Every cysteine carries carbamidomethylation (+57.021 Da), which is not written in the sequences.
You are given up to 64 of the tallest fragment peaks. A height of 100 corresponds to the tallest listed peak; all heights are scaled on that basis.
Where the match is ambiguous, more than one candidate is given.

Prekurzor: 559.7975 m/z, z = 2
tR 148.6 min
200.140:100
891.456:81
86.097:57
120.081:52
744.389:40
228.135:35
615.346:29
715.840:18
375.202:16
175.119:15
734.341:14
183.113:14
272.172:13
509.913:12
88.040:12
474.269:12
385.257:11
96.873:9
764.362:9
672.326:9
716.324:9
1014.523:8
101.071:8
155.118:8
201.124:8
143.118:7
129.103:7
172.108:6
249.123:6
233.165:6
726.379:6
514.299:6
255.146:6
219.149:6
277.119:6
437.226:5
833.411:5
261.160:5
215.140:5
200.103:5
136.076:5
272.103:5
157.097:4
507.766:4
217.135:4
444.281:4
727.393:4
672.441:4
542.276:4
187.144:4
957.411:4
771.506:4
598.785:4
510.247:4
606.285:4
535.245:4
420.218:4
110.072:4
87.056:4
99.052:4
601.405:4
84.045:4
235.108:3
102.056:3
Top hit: NLFETELPR (99%)
Mods: none
Molecular formula: C50H79N13O16
Error: +3.3 ppm
Backbone bonds with an ion: 7 of 8
Precursor neutral mass: 1117.580 Da
Termini: one end was not made by the enzyme
Peak assignments:
imm. E-H2O 84.045
imm. L/I 86.097
a1 87.056
imm. E 102.056
imm. F 120.081
y1 175.119
a2 200.140
b2 228.135
internal-LF-CO 233.165
internal-FE-CO 249.123
y2-NH3 255.146
internal-LF 261.160
y2 272.172
internal-FE 277.119
b3 375.202
y3 385.257
y7-H2O^2 437.226
y4 514.299
y5 615.346
b6-H2O 716.324
y6-H2O 726.379
b6 734.341
y6 744.389
y7 891.456

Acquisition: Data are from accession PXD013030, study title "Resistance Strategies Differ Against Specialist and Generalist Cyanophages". Recorded for this sample: organism: Synechococcus; treatment: cyanophage infection. Peptides were produced with trypsin as the protease. Peptides were fragmented with HCD and the spectra were recorded on Q Exactive.